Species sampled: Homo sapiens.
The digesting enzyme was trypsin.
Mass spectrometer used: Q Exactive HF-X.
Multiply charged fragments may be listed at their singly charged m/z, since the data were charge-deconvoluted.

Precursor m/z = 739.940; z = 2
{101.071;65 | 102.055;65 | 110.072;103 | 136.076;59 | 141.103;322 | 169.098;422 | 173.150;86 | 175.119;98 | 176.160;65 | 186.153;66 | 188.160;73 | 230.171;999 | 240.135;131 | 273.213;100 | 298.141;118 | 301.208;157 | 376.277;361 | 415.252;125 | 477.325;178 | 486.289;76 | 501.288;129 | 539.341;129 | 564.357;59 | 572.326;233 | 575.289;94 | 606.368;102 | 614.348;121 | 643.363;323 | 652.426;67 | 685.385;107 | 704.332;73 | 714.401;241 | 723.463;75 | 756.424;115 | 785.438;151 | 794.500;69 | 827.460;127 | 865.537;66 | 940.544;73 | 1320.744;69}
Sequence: [TMT6plex]-ANAQAAALYK[TMT6plex]
Confidence: almost certain
PTMs: a TMT 6/10/11-plex tag on the N-terminus and a TMT 6/10/11-plex tag on K10; Calculated mass: 1477.8659 Da; Intensity explained: 47%; Cleavages seen: 9 of 9; Protein: Macrophage-capping protein (CAPG, P40121); Location: 244-253; Protein's organism: Homo sapiens
Marked peaks: y(1) = 376.277; y(2) = 539.341; y(3) = 652.426; y(4) = 723.463; y(5) = 794.500; y(6) = 865.537; b(1) = 301.208; b(2) = 415.252; b(3) = 486.289; b(4) = 614.348; b(5) = 685.385; b(6) = 756.424; b(7) = 827.460; b(8) = 940.544; a(1) = 273.213; Imm-Q = 101.071; Imm-Y = 136.076; cleaved tag = 230.171